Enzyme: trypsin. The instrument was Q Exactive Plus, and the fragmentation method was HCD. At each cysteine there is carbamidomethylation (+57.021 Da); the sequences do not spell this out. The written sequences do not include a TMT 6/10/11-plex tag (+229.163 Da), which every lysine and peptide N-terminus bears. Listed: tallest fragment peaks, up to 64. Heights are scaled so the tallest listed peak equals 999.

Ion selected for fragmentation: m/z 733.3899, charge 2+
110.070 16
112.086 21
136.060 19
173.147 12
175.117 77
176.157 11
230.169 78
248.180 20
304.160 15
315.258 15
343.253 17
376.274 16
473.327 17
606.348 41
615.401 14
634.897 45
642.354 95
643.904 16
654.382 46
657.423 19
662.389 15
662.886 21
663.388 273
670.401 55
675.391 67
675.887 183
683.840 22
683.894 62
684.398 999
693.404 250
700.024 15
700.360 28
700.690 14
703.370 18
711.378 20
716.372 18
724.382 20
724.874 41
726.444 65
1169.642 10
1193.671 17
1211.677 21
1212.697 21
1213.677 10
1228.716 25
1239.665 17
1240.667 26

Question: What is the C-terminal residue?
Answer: Arginine, symbol R.

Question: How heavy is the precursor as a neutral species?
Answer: 1464.765 Da [(m/z − 1.00728) × 2].

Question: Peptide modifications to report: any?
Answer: Yes, it carries phosphorylation on S5.

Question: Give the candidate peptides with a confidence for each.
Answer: IGTRS(ph)PLQER
Match confidence: firm

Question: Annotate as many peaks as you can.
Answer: {"Imm-R-17": 112.09, "y1": 175.12, "whole tag": 230.17, "y2": 304.16, "a1": 315.26, "b1": 343.25, "a3": 473.33, "y5": 642.35, "b4": 657.42, "precursor-98(2+)": 684.40, "y6-98": 711.38, "precursor-18(2+)": 724.38, "precursor-17(2+)": 724.87, "b5-98": 726.44, "b9-98": 1193.67}

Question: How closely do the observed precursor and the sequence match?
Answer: The calculated m/z comes out at 733.3899, for an error of 0.0 ppm.

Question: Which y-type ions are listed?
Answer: y1, y2 and y5.

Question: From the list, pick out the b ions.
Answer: b1 and b4.